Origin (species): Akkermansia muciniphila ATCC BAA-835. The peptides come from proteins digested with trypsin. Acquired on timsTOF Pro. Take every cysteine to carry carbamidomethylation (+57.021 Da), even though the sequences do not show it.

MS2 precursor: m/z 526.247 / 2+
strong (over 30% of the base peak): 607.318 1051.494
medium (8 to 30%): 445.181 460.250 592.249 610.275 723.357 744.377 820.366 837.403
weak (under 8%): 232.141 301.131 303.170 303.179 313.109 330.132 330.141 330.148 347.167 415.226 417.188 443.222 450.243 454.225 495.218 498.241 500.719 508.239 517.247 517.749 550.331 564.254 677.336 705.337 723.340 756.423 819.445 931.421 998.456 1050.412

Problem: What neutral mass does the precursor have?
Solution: 1050.479 Da, calculated as (m/z − 1.00728) × 2.

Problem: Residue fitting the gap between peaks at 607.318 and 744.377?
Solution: The distance between the peaks is 137.059, which fits the residue mass of histidine (H), 137.059.

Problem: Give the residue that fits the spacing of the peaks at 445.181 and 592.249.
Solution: Spacing 147.068 -> phenylalanine (F), residue mass 147.068.

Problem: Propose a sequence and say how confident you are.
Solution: GSYHFIN[Deamidated]GR [0.99]

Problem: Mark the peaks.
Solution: 232.14 y2; 347.17 y3; 460.25 y4; 607.32 y5; 744.38 y6; 454.23 y7++; 445.18 b4; 592.25 b5; 705.34 b6; 820.37 b7; 330.14 y3-NH3; 443.22 y4-NH3; 417.19 a4; 564.25 a5; 677.34 a6; 517.25 prec-H2O++; 1051.49 prec

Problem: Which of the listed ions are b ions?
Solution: b4, b5, b6 and b7.

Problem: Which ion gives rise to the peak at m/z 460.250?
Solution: The annotation at m/z 460.250 is y4, which stands for the last 4 residues (INGR), charge 1+.

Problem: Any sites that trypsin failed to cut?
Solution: Zero missed sites.

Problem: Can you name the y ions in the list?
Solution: y2, y3, y4, y5, y6 and y7.